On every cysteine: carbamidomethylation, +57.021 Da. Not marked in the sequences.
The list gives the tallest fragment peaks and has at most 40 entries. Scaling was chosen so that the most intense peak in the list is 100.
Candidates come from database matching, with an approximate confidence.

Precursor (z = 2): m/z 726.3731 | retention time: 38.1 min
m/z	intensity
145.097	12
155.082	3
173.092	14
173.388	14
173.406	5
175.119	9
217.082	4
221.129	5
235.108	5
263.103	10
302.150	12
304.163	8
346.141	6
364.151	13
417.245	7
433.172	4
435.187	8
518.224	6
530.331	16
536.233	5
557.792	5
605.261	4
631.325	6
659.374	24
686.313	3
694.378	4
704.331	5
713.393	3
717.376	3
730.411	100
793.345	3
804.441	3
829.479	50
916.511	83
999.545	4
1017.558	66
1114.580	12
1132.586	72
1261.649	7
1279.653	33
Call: ATFDTSVAELIER, firm, 99%
Modified residues: none; Precursor error: +0.9 ppm; Share of listed intensity explained: 93%; Cleavages seen: 11 of 12; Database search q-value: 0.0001; Protein match: RNA polymerase-associated protein RapA (rapA, A0A0D8FVN3); Protein's organism: Ferrimicrobium acidiphilum; Measured neutral mass: 1450.732 Da; Order not shown by the fragments: A1-T2
Ion assignments: 730.411 y6+, 916.511 y8+, 1132.586 y10+, 1017.558 y9+, 829.479 y7+, 1279.653 y11+, 659.374 y5+, 530.331 y4+, 173.092 b2+, 364.151 int. TFD, 145.097 a2+, 1114.580 y10-H2O+, 302.150 b3-H2O+, 263.103 int. FD, 175.119 y1+, 304.163 y2+, 435.187 b4+, 417.245 y3+, 1261.649 y11-H2O+, 346.141 int. TFD-H2O, 518.224 b5-H2O+, 631.325 y11-H2O++, 235.108 int. FD-CO, 557.792 y10-H2O++, 536.233 b5+, 704.331 b7-H2O+, 999.545 y9-H2O+, 217.082 int. DT, 605.261 b6-H2O+, 155.082 b2-H2O+

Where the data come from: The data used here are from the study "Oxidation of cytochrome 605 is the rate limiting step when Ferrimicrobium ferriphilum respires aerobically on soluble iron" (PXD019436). The biological material was derived from Ferrimicrobium acidiphilum DSM 19497. Recorded for this sample: run type: fraction series; strain: DSM 19497; material: cells; fraction: basic reverse phase fraction 08. Proteolytic enzyme: trypsin. Mass spectrometer: Orbitrap Fusion. Fragmentation method: HCD.